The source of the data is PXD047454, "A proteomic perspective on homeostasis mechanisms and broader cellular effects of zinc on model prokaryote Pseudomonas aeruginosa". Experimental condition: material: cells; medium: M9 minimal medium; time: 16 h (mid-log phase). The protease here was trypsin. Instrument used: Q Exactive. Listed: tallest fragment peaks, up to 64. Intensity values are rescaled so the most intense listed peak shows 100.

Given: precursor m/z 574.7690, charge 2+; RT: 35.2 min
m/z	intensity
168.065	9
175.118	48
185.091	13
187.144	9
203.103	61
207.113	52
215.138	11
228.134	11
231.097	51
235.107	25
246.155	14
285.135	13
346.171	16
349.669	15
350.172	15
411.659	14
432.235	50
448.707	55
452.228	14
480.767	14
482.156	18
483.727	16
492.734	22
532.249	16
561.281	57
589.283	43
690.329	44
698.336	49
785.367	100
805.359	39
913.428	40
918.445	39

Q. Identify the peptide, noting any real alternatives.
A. TELDTHNYR (98%)

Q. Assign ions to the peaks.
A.
175.118: y1
203.103: a2
231.097: b2
452.228: y3
589.283: y4
690.329: y5
805.359: y6
918.445: y7
Looks chimeric with: YAQSHEWAR/2 at m/z 574.27, with b2 235.107, y2 246.155, y3 432.235, y4 561.281, y5 698.336, y6 785.367, y7 913.428